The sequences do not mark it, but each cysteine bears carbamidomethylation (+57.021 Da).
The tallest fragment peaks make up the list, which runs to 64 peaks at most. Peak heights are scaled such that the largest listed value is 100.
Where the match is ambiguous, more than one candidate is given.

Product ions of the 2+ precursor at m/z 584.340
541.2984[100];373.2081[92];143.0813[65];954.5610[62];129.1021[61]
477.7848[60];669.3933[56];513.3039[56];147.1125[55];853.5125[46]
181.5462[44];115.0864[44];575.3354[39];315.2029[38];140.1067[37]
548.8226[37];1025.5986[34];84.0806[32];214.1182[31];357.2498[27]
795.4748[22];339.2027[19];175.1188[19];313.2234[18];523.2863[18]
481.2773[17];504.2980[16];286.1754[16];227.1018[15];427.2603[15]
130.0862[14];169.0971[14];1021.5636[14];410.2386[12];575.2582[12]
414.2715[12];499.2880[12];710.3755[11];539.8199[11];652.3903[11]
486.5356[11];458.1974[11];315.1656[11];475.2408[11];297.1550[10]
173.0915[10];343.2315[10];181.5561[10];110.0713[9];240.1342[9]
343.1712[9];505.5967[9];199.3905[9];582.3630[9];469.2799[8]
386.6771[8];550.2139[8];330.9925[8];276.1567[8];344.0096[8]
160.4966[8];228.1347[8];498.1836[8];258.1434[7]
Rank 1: AAATK(prop)KPAPEK [0.90]
PTMs: propionylation on K5 | Monoisotopic mass: 1166.6659 Da | Explained intensity: 74% | Bonds covered: 9 of 10 | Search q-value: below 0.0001 | Source protein: Large ribosomal subunit protein uL4 (RPL4, P36578) | Position in protein: 401-411 | Taxon: Homo sapiens | Neutral mass: 1166.665 Da
Peak annotations:
- Imm-K-NH3, 84.0806
- a2, 115.0864
- y1-H2O, 129.1021
- y1-NH3, 130.0862
- b2, 143.0813
- y1, 147.1125
- internal-PA, 169.0971
- internal-AT, 173.0915
- b3, 214.1182
- internal-PE, 227.1018
- y2-H2O, 258.1434
- y2, 276.1567
- internal-TK(prop), 286.1754
- b4-H2O, 297.1550
- internal-K(prop)K, 313.2234
- b4, 315.1656
- y3, 373.2081
- internal-TK(prop)K, 414.2715
- y7^2+, 427.2603
- y8^2+, 477.7848
- b5-H2O, 481.2773
- b5, 499.2880
- y9-H2O^2+, 504.2980
- y9^2+, 513.3039
- y5-H2O, 523.2863
- y10-H2O^2+, 539.8199
- y5, 541.2984
- y10^2+, 548.8226
- p-H2O^2+, 575.3354
- y6, 669.3933
- b8, 795.4748
- y7, 853.5125
- y8, 954.5610
- b10, 1021.5636
- y9, 1025.5986

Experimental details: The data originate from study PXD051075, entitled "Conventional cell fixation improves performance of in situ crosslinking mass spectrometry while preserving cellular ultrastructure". Organisms in this study: Escherichia coli and Homo sapiens. Sample conditions: strain: A549; material: cells; treatment: no fixation; dose: 1 mM labeling reagent; time: 30 min labeling; medium: Ham's F-12K with 10% FBS. Proteins were subjected to digestion with trypsin. Instrument: Orbitrap Eclipse; fragmentation: HCD.